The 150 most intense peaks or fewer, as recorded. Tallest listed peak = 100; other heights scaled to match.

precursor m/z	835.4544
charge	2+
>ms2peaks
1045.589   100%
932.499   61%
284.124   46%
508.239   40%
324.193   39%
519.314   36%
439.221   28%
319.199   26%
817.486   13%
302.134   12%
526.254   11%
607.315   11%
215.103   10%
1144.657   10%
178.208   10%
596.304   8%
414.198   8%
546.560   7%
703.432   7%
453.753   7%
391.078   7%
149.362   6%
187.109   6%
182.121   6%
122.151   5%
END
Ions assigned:
- int(SV), 187.109
- int(VD), 215.103
- int(VDS-H2O), 284.124
- int(VDS), 302.134
- y3, 319.199
- b3, 324.193
- int(IDNA), 414.198
- b4, 439.221
- b5-H2O, 508.239
- y5, 519.314
- b5, 526.254
- b6-H2O, 607.315
- y7, 703.432
- y8, 817.486
- y9, 932.499
- y10, 1045.589
- y11, 1144.657
First choice: [Gln->pyro-Glu]-QIVDSVIDNAISIATK
P(correct): 0.99
Mods: cyclisation to pyroglutamate on the N-terminus; Molecular formula: C73H124N18O26; Monoisotopic mass: 1668.8934 Da; Matched intensity: 89%; Cleavages seen: 9 of 15; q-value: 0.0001

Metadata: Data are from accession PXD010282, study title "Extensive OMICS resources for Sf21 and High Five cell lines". Organisms in this study: Spodoptera frugiperda and Trichoplusia ni. Experimental condition: strain: High Five; material: cells; extract: tryptic peptides, high pH reversed-phase prefractionated; method: MaxQuant Andromeda peak list, HCD FTMS. Proteins were proteolysed with trypsin. Charge deconvolution was applied to those fragments whose charge was readable.